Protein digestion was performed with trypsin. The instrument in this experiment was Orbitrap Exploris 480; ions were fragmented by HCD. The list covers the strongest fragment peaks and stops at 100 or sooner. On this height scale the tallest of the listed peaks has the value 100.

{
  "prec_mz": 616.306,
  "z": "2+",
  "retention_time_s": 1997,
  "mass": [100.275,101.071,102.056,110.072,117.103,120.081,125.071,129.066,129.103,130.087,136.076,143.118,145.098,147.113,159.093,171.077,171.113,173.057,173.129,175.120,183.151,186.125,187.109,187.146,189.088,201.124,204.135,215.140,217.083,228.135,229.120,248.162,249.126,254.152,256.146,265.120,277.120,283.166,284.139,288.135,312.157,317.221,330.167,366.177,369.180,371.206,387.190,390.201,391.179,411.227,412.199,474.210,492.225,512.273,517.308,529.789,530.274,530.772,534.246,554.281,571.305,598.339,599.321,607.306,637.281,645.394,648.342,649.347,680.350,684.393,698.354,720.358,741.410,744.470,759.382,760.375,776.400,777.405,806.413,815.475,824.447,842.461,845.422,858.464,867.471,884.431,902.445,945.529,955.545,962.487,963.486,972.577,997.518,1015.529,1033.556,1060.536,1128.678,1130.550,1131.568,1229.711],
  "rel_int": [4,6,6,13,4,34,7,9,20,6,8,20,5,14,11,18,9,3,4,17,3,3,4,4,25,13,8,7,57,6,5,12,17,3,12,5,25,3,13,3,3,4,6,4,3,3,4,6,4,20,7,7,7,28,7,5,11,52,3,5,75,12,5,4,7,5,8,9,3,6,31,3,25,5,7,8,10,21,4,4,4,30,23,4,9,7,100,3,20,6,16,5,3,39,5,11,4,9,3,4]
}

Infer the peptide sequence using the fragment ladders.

The precursor appears at m/z 616.306 with charge 2+; its neutral mass is 1230.597 Da.

y series, C-terminal end first, starting from the mass of water plus a proton (19.018):
y1 147.113: +128.095 = K
y2 248.162: +101.049 = T
y3 411.227: +163.065 = Y
y4 512.273: +101.046 = T
y5 698.354: +186.081 = W
y6 845.422: +147.068 = F
y7 902.445: +57.023 = G
y8 1015.529: +113.084 = L/I
y9 1130.550: +115.021 = D
Subtracting the last y ion from MH+: 101.05 = T

b-ion ladder, read starting at the N-terminus, from a single proton (1.007):
b2 217.083: +216.076 = a gap, perhaps C + L/I, or D + T, or E + S
b3 330.167: +113.084 = L/I
b4 387.190: +57.023 = G

TDIGFWTYTK is the matched peptide, and its calculated mass is 1230.592 Da. The mass differences alone cannot distinguish L from I.

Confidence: 0.99
Ions assigned: 120.081 -> immonium F, 129.103 -> y1-H2O, 130.087 -> y1-NH3, 136.076 -> immonium Y, 147.113 -> y1, 159.093 -> immonium W, 189.088 -> a2, 217.083 -> b2, 248.162 -> y2, 312.157 -> b3-H2O, 330.167 -> b3, 369.180 -> b4-H2O, 387.190 -> b4, 391.179 -> internal GFW, 411.227 -> y3, 492.225 -> internal GFWT, 512.273 -> y4, 607.306 -> p-H2O++, 680.350 -> y5-H2O, 698.354 -> y5, 845.422 -> y6, 884.431 -> y7-H2O, 902.445 -> y7, 997.518 -> y8-H2O, 1015.529 -> y8, 1130.550 -> y9
Likely interfering peptide: FELTGIPPAMR/2 at m/z 616.33, with 175.120 -> y1, 277.120 -> b2, 390.201 -> b3, 571.305 -> y5, 684.393 -> y6, 741.410 -> y7, 842.461 -> y8, 955.545 -> y9